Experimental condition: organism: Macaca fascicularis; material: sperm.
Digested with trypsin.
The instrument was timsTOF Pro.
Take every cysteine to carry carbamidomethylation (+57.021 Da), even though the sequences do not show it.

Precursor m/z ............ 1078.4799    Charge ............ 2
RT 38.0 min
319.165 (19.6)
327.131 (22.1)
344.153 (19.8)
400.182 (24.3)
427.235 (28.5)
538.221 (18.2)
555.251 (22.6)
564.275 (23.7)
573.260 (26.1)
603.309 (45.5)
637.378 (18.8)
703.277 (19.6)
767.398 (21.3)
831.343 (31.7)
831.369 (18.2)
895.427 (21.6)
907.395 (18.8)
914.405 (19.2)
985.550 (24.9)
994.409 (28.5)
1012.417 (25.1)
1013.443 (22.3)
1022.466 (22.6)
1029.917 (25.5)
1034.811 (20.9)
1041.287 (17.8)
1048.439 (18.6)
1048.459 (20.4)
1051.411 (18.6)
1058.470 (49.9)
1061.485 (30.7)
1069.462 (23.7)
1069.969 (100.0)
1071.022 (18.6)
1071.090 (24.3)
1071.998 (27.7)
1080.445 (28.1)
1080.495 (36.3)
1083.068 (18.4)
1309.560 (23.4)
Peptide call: QTNTQFQYSYEYLGNSGR - about even, 60%
Precursor neutral mass: 2154.945 Da
Fragment matches: 327.13 -> b(3)-NH3; 344.15 -> b(3); 555.25 -> b(5)-H2O; 573.26 -> b(5); 831.37 -> b(7)-NH3; 895.43 -> y(8); 994.41 -> b(8)-NH3; 1058.47 -> y(9); 1069.46 -> precursor-H2O 2+; 1069.97 -> precursor-NH3 2+; 1080.50 -> b(9)-H2O